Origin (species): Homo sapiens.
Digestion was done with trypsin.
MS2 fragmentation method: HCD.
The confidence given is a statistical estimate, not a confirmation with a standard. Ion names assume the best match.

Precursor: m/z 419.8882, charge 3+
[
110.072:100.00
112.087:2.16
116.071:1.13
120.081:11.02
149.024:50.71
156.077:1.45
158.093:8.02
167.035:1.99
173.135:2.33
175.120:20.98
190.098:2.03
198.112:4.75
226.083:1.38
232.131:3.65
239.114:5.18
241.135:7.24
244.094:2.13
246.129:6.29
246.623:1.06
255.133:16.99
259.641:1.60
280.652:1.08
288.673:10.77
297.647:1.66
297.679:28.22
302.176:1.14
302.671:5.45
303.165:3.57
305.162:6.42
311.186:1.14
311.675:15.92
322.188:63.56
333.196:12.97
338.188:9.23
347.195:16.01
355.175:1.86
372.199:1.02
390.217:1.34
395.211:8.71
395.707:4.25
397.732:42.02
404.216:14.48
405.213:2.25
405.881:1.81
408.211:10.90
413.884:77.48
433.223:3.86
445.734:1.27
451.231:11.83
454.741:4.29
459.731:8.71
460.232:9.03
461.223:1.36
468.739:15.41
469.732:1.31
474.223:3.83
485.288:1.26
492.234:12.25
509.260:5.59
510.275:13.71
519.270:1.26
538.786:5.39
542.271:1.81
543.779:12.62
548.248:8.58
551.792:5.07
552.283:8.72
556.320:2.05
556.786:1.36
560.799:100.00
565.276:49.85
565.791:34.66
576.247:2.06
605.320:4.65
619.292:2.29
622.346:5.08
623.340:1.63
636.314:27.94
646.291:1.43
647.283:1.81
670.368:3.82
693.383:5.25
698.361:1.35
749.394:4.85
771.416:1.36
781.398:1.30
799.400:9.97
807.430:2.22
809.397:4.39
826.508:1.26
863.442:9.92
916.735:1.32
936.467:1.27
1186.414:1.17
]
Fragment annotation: H immonium = 110.072, y9^2+ = 560.799, p-H2O^3+ = 413.884, y2 = 322.188, y4 = 565.276, y5 = 636.314, y1 = 175.120, b4^2+ = 255.133, b6^2+ = 347.195, b5^2+ = 311.675, b8^2+ = 468.739, b7^2+ = 404.216, y8^2+ = 510.275, b4-NH3 = 492.234, y3 = 451.231, F immonium = 120.081, y7 = 863.442, b6-H2O^2+ = 338.188, b8-H2O^2+ M+1 = 460.232, y9-NH3^2+ = 552.283, b8-H2O^2+ = 459.731, y4-NH3 = 548.248, y1-NH3 = 158.093, y2-NH3 = 305.162, b4-H2O^2+ = 246.129, b4 = 509.260, b5-H2O^2+ = 302.671, b6 = 693.383, b2 = 239.114, b5 = 622.346, y9-H2O^2+ = 551.792, y6 = 749.394, b3^2+ = 198.112, b5-NH3 = 605.320, b7-NH3^2+ = 395.707, y3-H2O = 433.223, b5-NH3^2+ = 303.165, y5-NH3 = 619.292, b7 = 807.430, R-NH3 immonium = 112.087, NE internal = 244.094, b9^2+ = 542.271, NE-H2O internal = 226.083, b8 = 936.467, TRNL internal = 485.288, b4-NH3^2+ = 246.623, TRN internal = 372.199
Interpretation: HTRNLANEFR - 0.99
Mods: none; Theoretical neutral mass: 1256.6374 Da; Precursor error: +4.3 ppm; Intensity explained: 70%; Backbone bonds with an ion: 9 of 9; Source protein: EEF1A lysine methyltransferase 1 (EEF1AKMT1, Q8WVE0); Residues: 192-201; Residues whose order the peaks leave open: none